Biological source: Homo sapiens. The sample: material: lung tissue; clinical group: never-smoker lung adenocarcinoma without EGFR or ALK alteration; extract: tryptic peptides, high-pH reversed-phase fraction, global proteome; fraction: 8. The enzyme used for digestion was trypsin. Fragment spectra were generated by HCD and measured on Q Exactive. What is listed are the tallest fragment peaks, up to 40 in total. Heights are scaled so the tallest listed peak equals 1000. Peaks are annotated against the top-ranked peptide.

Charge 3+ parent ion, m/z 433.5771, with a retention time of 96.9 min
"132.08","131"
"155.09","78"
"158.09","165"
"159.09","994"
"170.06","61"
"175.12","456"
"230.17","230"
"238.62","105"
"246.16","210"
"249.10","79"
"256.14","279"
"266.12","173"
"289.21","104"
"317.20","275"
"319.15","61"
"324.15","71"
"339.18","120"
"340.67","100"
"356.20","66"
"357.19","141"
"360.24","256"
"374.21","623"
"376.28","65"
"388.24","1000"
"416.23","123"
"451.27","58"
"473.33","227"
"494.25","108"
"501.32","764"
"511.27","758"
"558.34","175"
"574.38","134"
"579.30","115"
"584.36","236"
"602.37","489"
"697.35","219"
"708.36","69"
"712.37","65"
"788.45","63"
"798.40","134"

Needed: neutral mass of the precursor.
(m/z − 1.00728) × 3 = 1297.709 Da.

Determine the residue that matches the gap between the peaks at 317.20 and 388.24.
That is a gap of 71.04, so it matches alanine (A) (residue mass 71.04).

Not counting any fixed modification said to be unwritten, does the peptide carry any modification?
Modified: yes (a TMT 6/10/11-plex tag on the N-terminus).

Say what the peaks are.
y1 +R = 175.12 | y2 +A = 246.16 | y3 +Q = 374.21 | y4 +H = 511.27 | y4^2 = 256.14 | y5 +W = 697.35 | y6 +T = 798.40 | b1 +[+229.1629]-S = 317.20 | b2 +A = 388.24 | b3 +L = 501.32 | b4 +T = 602.37 | b5 +W = 788.45 | y1-NH3 = 158.09 | y3-H2O = 356.20 | y3-NH3 = 357.19 | y4-NH3 = 494.25 | y5-NH3^2 = 340.67 | b4-H2O = 584.36 | a1 = 289.21 | a2 = 360.24 | a3 = 473.33 | a4 = 574.38 | internal HQ = 266.12 | internal WH = 324.15 | W immonium = 159.09 | whole tag = 230.17

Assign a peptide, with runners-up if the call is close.
1) [+229.1629]-SALTWHQAR (99%)

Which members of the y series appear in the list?
y1, y2, y3, y4, y5 and y6.

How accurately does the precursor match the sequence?
m/z (calc) = 433.5771; error = 0.0 ppm.

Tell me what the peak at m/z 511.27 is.
Peak at m/z 511.27, assigned y4: the last 4 residues (HQAR), charge 1+.